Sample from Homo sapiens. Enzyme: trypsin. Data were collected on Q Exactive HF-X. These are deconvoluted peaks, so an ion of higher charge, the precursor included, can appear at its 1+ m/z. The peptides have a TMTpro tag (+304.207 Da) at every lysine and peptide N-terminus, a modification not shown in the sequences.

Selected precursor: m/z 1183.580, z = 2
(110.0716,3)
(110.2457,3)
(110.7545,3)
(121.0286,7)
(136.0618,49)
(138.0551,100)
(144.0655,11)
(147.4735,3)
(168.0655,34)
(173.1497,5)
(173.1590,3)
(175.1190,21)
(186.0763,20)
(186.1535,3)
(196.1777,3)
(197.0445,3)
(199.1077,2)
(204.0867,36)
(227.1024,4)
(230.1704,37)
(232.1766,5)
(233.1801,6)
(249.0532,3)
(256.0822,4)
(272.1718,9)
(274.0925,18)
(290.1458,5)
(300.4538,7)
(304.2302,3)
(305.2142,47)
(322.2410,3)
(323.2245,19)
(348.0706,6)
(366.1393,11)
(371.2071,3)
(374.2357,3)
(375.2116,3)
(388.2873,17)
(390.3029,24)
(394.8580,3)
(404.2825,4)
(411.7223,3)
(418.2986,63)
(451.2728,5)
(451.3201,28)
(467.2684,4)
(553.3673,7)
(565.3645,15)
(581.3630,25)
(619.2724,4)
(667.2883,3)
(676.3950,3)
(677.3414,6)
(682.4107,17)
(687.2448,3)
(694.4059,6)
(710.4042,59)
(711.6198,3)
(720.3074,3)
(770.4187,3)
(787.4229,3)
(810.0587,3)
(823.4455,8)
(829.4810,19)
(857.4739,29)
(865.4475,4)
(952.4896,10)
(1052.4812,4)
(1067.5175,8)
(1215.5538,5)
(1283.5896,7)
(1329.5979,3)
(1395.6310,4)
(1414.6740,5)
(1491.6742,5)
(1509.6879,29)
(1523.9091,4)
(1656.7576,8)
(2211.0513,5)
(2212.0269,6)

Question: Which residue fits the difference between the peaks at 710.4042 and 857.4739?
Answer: The distance between the peaks is 147.0697, which fits the residue mass of phenylalanine (F), 147.0684.

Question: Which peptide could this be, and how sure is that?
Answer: IYEFPETDDEEENK (confident)

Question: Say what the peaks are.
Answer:
- b1, 418.2986
- b3, 710.4042
- intact tag, 305.2142
- b4, 857.4739
- y10, 1509.6879
- y1, 451.3201
- b2, 581.3630
- a1, 390.3029
- a4, 829.4810
- a3, 682.4107
- y2, 565.3645
- y5, 952.4896
- y6, 1067.5175
- y4, 823.4455
- y11, 1656.7576
- y8, 1283.5896
- a2, 553.3673
- y3, 694.4059
- b9, 1414.6740
- y10-H2O, 1491.6742
- y3-H2O, 676.3950
- internal PETDDE, 687.2448

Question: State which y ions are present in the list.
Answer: y1, y2, y3, y4, y5, y6, y8, y10 and y11.

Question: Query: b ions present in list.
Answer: b1, b2, b3, b4 and b9.

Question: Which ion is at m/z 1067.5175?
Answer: m/z 1067.5175 is identified as y6, representing the last 6 residues (DEEENK), charge 1+.

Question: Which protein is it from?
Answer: Septin-7 (SEPTIN7, Q16181), residues 222 to 235.